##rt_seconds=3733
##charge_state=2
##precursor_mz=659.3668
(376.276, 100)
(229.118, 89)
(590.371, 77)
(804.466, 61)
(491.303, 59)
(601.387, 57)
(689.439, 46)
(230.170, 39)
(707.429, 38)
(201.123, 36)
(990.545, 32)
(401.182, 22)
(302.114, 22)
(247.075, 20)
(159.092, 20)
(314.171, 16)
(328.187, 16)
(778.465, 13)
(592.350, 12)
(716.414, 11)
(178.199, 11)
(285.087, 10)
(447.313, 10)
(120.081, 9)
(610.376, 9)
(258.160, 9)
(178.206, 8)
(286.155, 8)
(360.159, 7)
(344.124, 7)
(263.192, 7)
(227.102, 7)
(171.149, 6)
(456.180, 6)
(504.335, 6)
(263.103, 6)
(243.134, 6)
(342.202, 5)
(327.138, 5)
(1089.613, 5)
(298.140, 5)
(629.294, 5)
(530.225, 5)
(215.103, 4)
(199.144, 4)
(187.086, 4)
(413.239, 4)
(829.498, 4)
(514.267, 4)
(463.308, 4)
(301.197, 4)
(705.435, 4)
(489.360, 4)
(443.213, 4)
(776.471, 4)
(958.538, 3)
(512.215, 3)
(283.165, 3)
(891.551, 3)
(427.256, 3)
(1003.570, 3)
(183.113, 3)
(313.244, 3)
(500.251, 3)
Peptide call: VEVWDVVDK[+229.1629] (0.99)
PTMs: a TMT 6/10/11-plex tag on K9 | Bonds covered: 7 of 8 | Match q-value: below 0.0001 | Protein's organism: Mus musculus
Assigned peaks:
376.276,y1 +K[+229.1629]
491.303,y2 +D
590.371,y3 +V
689.439,y4 +V
804.466,y5 +D
990.545,y6 +W
1089.613,y7 +V
229.118,b2 +VE
328.187,b3 +V
514.267,b4 +W
629.294,b5 +D
201.123,a2
171.149,int(VV-CO)
199.144,int(VV)
215.103,int(DV)
258.160,int(VW-CO)
286.155,int(VW)
302.114,int(WD)
314.171,int(DVV)
401.182,int(VWD)
500.251,int(VWDV)
530.225,int(EVWD)
159.092,W immonium
230.170,intact tag

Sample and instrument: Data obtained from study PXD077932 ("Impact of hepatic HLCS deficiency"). Organism: Mus musculus. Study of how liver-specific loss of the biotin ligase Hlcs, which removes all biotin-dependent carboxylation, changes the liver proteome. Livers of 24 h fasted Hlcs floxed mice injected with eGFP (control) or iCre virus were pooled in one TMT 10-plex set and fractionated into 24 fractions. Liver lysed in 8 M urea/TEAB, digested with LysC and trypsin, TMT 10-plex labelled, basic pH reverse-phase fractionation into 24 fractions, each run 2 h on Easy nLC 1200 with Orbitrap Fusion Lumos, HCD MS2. Recorded for this sample: run type: fraction series; material: liver; genotype: Hlcs floxed; time: 24 h fasted; tmt mix: eGFP-injected control and iCre-injected Hlcs liver knockout; fraction: 20. Peptides were generated by digestion with trypsin. Instrument: Orbitrap Fusion Lumos, HCD.